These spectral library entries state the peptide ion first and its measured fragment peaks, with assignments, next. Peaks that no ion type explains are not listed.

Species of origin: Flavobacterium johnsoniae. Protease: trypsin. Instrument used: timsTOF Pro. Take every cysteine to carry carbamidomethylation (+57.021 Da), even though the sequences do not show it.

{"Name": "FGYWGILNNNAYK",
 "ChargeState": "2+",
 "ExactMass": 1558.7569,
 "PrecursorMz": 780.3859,
 "mzs": [244.107, 350.153, 368.160, 381.214, 407.171, 464.193, 520.257, 554.238, 583.267, 609.296, 611.260, 678.334, 706.311, 706.326, 723.343, 819.401, 836.423, 949.506, 989.505, 1006.531, 1175.584, 1192.609, 1559.763],
 "intensities": [46, 88, 300, 28, 84, 80, 23, 359, 165, 98, 434, 184, 109, 38, 597, 36, 994, 146, 92, 999, 81, 655, 648],
 "label": ["int(WG)", "b3-H2O", "b3", "y3", "int(GYW)", "int(GYWG)", "int(YWGI)", "b4", "a5", "y5", "b5", "y11++", "y6-NH3", "b6-H2O", "y6", "y7-NH3", "y7", "y8", "y9-NH3", "y9", "y10-NH3", "y10", "precursor"]}
Confidence: 0.99